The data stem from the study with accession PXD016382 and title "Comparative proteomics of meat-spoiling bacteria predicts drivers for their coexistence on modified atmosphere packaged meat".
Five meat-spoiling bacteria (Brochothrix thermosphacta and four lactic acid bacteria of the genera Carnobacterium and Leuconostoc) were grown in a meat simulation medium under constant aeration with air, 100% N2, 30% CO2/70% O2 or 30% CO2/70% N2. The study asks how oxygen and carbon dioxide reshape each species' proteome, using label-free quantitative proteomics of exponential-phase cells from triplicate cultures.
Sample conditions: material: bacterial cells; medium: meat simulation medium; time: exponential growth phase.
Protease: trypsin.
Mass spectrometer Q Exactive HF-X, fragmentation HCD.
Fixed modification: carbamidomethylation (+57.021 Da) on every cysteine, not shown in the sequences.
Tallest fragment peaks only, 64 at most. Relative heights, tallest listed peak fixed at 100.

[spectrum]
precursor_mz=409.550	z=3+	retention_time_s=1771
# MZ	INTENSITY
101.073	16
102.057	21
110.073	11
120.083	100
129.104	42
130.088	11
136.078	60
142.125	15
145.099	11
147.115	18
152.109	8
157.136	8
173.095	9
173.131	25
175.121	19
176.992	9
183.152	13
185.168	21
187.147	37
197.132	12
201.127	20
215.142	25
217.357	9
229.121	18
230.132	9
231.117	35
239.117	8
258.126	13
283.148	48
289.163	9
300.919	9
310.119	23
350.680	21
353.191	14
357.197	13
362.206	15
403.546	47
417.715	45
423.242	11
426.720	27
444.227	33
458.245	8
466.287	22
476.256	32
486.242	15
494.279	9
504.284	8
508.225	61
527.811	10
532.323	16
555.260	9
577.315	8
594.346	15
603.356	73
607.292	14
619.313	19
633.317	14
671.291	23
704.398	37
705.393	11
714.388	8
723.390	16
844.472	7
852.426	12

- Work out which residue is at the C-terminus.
  K, that is, lysine.

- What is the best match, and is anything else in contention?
  QFVEEQYRK
Confidence: near certain

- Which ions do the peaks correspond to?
  a_1	101.073
immonium E	102.057
immonium F	120.083
y_1-H2O	129.104
y_1-NH3	130.088
immonium Y	136.078
y_1	147.115
b_2-H2O	258.126
y_4-NH3++	289.163
y_5-H2O++	353.191
b_3-H2O	357.197
precursor-H2O+++	403.546
y_6-H2O++	417.715
y_6++	426.720
y_3	466.287
y_7++	476.256
b_4-H2O	486.242
y_4-NH3	577.315
y_4	594.346
y_5	723.390
y_6	852.426

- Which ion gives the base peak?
  Ion: immonium F. m/z: 120.083. Corresponds to the immonium ion of phenylalanine.

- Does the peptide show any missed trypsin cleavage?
  The enzyme failed to cut after R8, giving a count of 1.